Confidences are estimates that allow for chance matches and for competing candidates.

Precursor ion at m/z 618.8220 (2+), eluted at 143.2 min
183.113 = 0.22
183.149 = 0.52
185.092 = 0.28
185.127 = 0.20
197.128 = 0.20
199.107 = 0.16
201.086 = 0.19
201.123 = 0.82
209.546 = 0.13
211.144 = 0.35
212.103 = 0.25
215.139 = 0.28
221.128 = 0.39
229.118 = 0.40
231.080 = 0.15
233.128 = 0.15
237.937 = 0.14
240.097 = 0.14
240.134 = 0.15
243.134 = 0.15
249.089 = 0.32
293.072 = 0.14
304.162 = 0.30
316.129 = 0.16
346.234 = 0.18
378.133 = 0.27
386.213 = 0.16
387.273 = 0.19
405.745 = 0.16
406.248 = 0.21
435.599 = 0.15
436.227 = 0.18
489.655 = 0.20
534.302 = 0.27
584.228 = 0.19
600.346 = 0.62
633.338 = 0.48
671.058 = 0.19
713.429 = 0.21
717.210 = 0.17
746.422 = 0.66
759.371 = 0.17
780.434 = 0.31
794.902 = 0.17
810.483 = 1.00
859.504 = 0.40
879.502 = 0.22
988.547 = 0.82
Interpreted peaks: 387.273 y3 +LVR, 633.338 y5 +MD, 746.422 y6 +L, 859.504 y7 +L, 988.547 y8 +E, 249.089 b2 +TM[Oxidation], 378.133 b3 +E, 185.092 b2-CH4SO, 231.080 b2-H2O
First choice: TM[Oxidation]ELLMDLVR
Certainty: 99%
Molecular formula: C52H93N13O17S2; Monoisotopic mass: 1235.6254 Da; Error: +3.3 ppm; Explained intensity: 26%; Cleavages seen: 5 of 9; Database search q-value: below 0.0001; Observed mass: 1235.629 Da

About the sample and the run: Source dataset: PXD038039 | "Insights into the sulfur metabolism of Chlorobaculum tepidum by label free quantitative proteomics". Sample organism: Chlorobaculum tepidum TLS. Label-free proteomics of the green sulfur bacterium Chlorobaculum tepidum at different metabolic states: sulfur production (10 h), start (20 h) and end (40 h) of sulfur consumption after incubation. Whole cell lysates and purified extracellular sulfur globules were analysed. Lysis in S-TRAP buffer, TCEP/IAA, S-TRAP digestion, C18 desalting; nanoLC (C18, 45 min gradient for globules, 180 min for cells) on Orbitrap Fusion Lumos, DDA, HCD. Sample conditions: material: whole cell lysate; time: 20 hours post incubation. The digest was prepared with trypsin. Fragmentation used: HCD.